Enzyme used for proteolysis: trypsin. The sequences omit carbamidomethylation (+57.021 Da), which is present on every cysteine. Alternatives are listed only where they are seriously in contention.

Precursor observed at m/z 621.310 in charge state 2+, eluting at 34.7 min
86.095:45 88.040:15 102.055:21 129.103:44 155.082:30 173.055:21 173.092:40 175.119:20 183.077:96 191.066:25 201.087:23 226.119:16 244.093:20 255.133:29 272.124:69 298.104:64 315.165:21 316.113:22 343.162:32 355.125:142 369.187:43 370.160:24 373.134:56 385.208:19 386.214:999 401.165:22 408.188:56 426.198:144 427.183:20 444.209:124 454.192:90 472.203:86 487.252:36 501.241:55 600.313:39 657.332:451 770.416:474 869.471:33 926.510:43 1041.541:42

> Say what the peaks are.
86.095,L/I immonium
88.040,D immonium
102.055,a1
155.082,internal-PG
173.055,internal-DG
173.092,a2
175.119,y1
183.077,b2-H2O
201.087,b2
244.093,internal-ADG
272.124,internal-DGV
298.104,b3-H2O
316.113,b3
343.162,internal-ADGV
355.125,b4-H2O
369.187,y4-NH3
373.134,b4
385.208,internal-DGVI
386.214,y4
444.209,a5
454.192,b5-H2O
472.203,b5
501.241,y5
600.313,y6
657.332,y7
770.416,y8
869.471,y9
926.510,y10
1041.541,y11

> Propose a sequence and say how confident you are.
EADGVIGVDPGGR
Conf.: near certain
Not ruled out: none

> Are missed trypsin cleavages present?
Zero.

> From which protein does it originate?
PLD phosphodiesterase domain-containing protein (SMACR_01127, A0A8S8ZT30), residues 708 to 720.

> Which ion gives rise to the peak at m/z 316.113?
The signal at m/z 316.113 is annotated b3: the first 3 residues (EAD), charge 1+.